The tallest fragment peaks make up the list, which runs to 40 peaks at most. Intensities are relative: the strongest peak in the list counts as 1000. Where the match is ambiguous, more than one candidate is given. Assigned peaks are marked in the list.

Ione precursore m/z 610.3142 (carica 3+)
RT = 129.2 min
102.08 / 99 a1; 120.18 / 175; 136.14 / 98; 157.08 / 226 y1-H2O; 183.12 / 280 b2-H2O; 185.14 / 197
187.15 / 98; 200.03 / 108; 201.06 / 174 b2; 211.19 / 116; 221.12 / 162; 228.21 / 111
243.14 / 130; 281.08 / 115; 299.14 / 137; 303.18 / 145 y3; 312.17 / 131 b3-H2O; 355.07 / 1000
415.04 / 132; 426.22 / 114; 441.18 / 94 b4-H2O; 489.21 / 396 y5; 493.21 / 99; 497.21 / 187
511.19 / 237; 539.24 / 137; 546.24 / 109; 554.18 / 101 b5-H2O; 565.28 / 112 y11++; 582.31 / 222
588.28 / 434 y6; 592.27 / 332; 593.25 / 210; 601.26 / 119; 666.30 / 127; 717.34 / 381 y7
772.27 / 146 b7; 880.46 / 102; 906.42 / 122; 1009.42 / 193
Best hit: EAEELEALNIEVSVAGR (confidence 90%)
Modified residues: none
Chemical formula: C77H129N21O30
Error: -0.4 ppm
Matched intensity: 36%
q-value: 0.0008
Stretches of unproven order: E1-A2, E3-E6, L8-I10, S13-V14, A15-R17

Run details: Species of origin: Salmonella phage SPN3US. Experimental condition: material: cells; medium: M9CA medium with glucose. The proteins were cleaved with trypsin. The mass spectrometer used for acquisition was Orbitrap Fusion Lumos. The fragment scans are low resolution (about ±0.5 m/z).